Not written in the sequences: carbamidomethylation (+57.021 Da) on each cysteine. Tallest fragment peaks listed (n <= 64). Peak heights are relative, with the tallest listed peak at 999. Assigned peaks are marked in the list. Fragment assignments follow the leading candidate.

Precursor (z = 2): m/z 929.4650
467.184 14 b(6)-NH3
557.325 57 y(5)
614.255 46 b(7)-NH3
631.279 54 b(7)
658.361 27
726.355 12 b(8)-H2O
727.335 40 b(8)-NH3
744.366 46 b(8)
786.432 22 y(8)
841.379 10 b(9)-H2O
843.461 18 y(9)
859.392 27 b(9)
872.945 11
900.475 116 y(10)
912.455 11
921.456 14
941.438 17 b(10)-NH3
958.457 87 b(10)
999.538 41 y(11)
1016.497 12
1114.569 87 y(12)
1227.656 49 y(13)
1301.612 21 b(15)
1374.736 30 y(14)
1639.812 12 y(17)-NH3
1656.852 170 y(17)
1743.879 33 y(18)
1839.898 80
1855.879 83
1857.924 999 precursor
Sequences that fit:
1. GGSPANFLDVGGGATPEAIK [99%]
Modifications: none; Chemical formula: C81H128N22O28; Bond coverage: 10 of 19; Measured neutral mass: 1856.915 Da; Specificity: one end was not made by the enzyme; Order not fixed by the main ion series: P4-N6, G13-T15, P16-K20

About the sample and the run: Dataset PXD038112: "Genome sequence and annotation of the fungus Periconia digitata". Species of origin: Periconia digitata. Recorded for this sample: strain: Y3 (CNCM I-4278); material: mycelium. The protein sample was treated with trypsin for digestion. The mass spectrometer used for acquisition was timsTOF Pro.